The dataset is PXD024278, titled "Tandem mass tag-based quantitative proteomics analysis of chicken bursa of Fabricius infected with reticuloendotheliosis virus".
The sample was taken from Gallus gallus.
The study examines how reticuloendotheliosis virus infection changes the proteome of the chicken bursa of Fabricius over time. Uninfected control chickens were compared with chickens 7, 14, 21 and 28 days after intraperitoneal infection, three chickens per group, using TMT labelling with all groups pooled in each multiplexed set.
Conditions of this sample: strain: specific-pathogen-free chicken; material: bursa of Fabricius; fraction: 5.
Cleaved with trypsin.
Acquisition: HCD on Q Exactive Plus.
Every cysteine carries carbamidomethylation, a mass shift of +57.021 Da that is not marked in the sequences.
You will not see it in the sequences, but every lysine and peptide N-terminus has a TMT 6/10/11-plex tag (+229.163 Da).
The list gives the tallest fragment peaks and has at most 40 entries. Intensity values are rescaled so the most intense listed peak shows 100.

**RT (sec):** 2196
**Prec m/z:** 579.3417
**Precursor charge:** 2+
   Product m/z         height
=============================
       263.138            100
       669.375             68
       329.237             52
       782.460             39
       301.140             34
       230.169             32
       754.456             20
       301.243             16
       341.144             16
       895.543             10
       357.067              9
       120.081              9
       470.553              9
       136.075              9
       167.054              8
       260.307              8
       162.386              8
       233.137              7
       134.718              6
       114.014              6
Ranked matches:
- VPENLLPF: 98%
Calculated monoisotopic mass: 1156.6695 Da
Error: -0.6 ppm
Bond coverage: 4 of 7
Measured neutral mass: 1156.669 Da
Order taken from the database: P2-N4, P7-F8
Fragment ions: 120.081 = F immonium | 230.169 = intact tag | 263.138 = y2 | 301.243 = a1 | 329.237 = b1 | 341.144 = int PEN | 669.375 = b4 | 782.460 = b5 | 895.543 = b6